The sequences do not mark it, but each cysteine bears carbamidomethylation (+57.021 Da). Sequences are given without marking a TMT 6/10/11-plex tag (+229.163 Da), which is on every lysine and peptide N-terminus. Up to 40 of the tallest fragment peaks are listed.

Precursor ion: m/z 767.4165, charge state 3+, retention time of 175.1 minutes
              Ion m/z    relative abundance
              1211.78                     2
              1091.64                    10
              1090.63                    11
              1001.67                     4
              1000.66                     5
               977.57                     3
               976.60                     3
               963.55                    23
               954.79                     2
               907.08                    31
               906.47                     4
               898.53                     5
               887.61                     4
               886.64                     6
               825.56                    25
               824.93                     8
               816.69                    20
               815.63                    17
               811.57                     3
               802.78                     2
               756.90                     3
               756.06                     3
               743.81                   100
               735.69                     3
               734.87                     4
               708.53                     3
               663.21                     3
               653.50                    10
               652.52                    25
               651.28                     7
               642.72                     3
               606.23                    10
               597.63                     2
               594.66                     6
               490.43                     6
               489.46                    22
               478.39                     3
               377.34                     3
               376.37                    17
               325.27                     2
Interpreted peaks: 376.37 y1, 489.46 y2, 652.52 y3, 815.63 y4, 886.64 y5, 1000.66 y6, 606.23 y8++, 663.21 y9++, 478.39 b2, 976.60 b7, 1090.63 b8, 743.81 b12++, 824.93 b13++, 906.47 b14++, 377.34 y1 isotope, 490.43 y2 isotope, 653.50 y3 isotope
Proposed sequence: TFPNSEANPLNAYYLK (high, 99%)
PTMs: only the fixed ones
Elemental formula: C101[13C]8H164N22[15N]2O30
Calculated mass: 2299.2254 Da
Error: +1.0 ppm
Source protein: Rotatin (RTTN, Q86VV8)
Taxon: Homo sapiens
Precursor neutral mass: 2299.228 Da

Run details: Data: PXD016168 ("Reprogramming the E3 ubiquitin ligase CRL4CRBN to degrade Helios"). The sample material stems from Homo sapiens. Sample conditions: run type: fraction series; strain: Jurkat; material: cells; health: T-cell acute lymphoblastic leukemia cell line; time: 4 hours; tmt channels: vehicle (DMSO) x3, ALV1 1 µM, ALV2 1 µM; fraction: 18. Protein digestion was performed with trypsin. Spectra were acquired by CID fragmentation; the instrument was Orbitrap Fusion Lumos. Fragment tolerance: 0.5 m/z.